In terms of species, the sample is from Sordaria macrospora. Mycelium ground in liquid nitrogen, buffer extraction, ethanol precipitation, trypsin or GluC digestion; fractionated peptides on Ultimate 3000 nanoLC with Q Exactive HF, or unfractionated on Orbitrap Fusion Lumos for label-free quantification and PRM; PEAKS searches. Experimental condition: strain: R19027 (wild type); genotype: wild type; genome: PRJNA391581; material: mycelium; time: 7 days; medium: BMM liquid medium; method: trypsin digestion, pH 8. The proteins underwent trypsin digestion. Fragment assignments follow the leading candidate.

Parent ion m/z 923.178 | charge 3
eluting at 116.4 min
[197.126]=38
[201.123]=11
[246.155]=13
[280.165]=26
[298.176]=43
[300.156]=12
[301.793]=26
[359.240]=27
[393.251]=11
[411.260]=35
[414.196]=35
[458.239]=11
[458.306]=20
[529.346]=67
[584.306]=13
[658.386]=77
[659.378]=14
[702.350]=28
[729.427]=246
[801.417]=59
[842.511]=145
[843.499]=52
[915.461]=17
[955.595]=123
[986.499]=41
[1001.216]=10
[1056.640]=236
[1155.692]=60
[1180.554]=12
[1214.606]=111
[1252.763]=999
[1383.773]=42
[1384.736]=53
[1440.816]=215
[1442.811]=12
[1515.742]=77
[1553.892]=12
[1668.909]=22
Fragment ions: {"y2": 246.155, "y3": 359.240, "y4": 458.306, "y5": 529.346, "y6": 658.386, "y7": 729.427, "y8": 842.511, "y9": 955.595, "y10": 1056.640, "y11": 1155.692, "y12": 1252.763, "y14": 1440.816, "y15": 1553.892, "y16": 1668.909, "b7": 702.350, "b8": 801.417, "b9": 915.461, "b9^2": 458.239, "b10": 986.499, "b12": 1214.606, "b14": 1384.736, "b15": 1515.742, "int PV": 197.126, "int VT": 201.123, "int PVT-H2O": 280.165, "int PVT": 298.176, "int ALD": 300.156, "int PVTL": 411.260, "int NALD": 414.196}
ID: GTGKWTAVNALDLGMPVTLIAEAVLAR [very high, 99%]
PTMs: none | Chemical formula: C124H207N33O36S | Calculated mass: 2766.5102 Da | Matched intensity: 94% | Organism: Sordaria macrospora